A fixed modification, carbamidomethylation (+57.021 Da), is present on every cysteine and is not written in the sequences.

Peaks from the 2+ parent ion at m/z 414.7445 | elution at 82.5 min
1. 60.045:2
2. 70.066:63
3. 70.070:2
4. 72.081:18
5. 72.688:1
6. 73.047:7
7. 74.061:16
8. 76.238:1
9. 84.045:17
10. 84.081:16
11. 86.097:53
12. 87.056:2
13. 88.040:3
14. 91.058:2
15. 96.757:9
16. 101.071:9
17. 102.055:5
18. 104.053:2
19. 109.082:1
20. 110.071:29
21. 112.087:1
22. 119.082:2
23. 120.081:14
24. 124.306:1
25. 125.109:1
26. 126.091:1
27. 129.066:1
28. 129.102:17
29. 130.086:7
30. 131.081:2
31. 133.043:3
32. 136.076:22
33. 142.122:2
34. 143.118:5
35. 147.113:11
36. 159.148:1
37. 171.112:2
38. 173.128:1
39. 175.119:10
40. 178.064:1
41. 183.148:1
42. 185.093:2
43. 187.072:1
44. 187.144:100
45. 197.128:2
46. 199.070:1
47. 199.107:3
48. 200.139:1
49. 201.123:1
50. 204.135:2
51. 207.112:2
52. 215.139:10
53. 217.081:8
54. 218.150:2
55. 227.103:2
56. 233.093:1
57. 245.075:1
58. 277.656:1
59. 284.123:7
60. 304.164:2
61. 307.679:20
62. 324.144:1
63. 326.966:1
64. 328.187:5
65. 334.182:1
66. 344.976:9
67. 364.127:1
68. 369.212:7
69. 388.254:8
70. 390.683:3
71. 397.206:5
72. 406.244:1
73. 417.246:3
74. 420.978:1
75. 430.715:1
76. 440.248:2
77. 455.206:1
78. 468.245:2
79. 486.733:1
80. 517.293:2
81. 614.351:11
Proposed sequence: TIPEGLAK [0.98]
Calculated mass: 827.4753 Da; Mass error: -1.0 ppm; Explained intensity: 64%; Bond coverage: 5 of 7; From protein: Pre-mRNA-processing factor 19 (TRIADDRAFT_64168, B3S516); Location: 189-196
What each peak is: 187.144 -> a2, 70.066 -> immonium P, 86.097 -> immonium L/I, 307.679 -> y6 2+, 84.045 -> immonium E-H2O, 129.102 -> y1-H2O, 84.081 -> immonium K-NH3, 74.061 -> a1, 147.113 -> y1, 614.351 -> y6, 215.139 -> b2, 388.254 -> y4, 130.086 -> y1-NH3, 284.123 -> int. PEG, 397.206 -> int. IPEG, 143.118 -> int. GL-CO, 102.055 -> immonium E, 199.107 -> int. PE-CO, 171.112 -> int. GL, 227.103 -> int. PE, 468.245 -> int. PEGLA, 517.293 -> y5, 218.150 -> y2, 197.128 -> b2-H2O, 200.139 -> y2-H2O, 201.123 -> y2-NH3, 187.072 -> int. EG

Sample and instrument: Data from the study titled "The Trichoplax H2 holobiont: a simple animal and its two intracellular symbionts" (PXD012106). The sample was prepared from Trichoplax sp. H2. The sample: material: whole animals. Digestion protease: trypsin. How were the spectra acquired? On Q Exactive, using HCD.